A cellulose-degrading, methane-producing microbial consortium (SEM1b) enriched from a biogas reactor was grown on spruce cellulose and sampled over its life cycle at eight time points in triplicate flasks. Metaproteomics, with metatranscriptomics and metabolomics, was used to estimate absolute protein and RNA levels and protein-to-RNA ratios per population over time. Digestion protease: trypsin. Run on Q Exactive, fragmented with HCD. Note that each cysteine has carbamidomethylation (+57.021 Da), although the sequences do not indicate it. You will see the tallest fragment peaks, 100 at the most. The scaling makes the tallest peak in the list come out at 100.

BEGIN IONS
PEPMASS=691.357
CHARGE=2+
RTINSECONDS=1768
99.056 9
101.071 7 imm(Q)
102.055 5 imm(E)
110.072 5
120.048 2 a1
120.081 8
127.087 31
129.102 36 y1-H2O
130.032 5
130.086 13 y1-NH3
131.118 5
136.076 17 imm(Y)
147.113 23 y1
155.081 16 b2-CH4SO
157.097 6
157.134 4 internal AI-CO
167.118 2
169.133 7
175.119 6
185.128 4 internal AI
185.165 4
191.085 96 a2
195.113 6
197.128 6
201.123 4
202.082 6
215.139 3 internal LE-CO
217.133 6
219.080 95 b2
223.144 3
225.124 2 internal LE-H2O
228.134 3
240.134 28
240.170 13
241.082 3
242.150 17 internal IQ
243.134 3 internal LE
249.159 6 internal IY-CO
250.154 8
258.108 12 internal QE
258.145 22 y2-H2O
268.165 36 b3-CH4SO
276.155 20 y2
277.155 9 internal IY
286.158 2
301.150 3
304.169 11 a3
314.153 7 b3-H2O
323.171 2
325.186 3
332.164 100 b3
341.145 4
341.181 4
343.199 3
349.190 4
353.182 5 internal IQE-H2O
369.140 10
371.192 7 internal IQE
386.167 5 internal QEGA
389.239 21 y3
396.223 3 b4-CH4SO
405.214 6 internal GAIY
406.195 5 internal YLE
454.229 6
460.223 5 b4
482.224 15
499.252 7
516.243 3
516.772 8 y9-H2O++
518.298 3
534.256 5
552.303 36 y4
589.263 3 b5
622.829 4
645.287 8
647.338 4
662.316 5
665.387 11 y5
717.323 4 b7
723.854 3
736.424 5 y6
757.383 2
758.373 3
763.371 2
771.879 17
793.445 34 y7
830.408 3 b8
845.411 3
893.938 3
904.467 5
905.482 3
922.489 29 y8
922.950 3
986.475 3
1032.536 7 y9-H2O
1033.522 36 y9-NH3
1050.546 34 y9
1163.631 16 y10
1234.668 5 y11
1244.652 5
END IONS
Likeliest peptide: M[+15.9949]AIQEGAIYLEK
Chance of being right: 99%
Lower-ranked matches: none close
Formula: C61H100N14O20S
Cleavages seen: 11 of 11
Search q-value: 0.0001
Protein match: Alanine dehydrogenase (ald, F4LWA8)
Residues: 140-151
Taxon: Tepidanaerobacter acetatoxydans
Observed mass: 1380.699 Da